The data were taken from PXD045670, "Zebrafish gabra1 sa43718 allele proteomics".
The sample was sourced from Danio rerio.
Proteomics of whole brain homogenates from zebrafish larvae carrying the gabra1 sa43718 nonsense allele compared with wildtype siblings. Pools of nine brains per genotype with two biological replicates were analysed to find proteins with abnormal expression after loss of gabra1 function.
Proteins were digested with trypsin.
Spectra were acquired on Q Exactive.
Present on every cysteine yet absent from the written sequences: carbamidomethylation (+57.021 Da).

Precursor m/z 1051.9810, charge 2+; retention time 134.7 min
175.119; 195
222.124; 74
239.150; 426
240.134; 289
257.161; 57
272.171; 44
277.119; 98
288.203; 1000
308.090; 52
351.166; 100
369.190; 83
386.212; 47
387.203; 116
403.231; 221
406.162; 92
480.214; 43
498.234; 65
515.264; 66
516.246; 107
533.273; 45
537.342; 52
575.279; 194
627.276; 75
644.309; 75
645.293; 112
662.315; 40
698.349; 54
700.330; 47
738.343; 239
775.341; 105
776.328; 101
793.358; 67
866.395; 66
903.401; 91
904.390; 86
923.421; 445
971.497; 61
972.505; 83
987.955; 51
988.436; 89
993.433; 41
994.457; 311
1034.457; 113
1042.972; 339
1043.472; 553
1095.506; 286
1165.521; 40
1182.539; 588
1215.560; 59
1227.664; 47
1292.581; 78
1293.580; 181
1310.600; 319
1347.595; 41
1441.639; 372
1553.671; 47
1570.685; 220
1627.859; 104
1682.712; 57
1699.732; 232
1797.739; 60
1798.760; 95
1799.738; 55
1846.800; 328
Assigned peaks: y1 +R at 175.119, y2 +L at 288.203, y3 +D at 403.231, y5 +GD at 575.279, y6 +Y at 738.343, y7 +Q at 866.395, y8 +G at 923.421, y9 +A at 994.457, y10 +T at 1095.506, y11 +S at 1182.539, y12 +Q at 1310.600, y13 +M at 1441.639, y14 +E at 1570.685, y15 +E at 1699.732, y16 +F at 1846.800, y17^2+ +K at 987.955, b2 +QK at 257.161, b4 +FE at 533.273, b5 +E at 662.315, b6 +M at 793.358, y11-NH3 at 1165.521, y12-H2O at 1292.581, y12-NH3 at 1293.580, b2-H2O at 239.150, b2-NH3 at 240.134, b3-NH3 at 387.203, b4-H2O at 515.264, b4-NH3 at 516.246, b5-H2O at 644.309, b5-NH3 at 645.293, b6-H2O at 775.341, b6-NH3 at 776.328, b7-H2O at 903.401, b7-NH3 at 904.390, b12-H2O at 1347.595, b15-H2O at 1682.712, b16-H2O at 1797.739, prec-H2O^2+ at 1042.972, prec-NH3^2+ at 1043.472, internal FE at 277.119, internal FEE at 406.162
First choice: QKFEEMQSTAGQYGDDLR
Conf.: 99%
Modifications: none
Calculated mass: 2101.9375 Da
Mass error: +4.7 ppm
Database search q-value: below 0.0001
Protein match: Keratin 4 (krt4, F1QK60)
Precursor neutral mass: 2101.947 Da
Residues the ladder does not order: G14-D15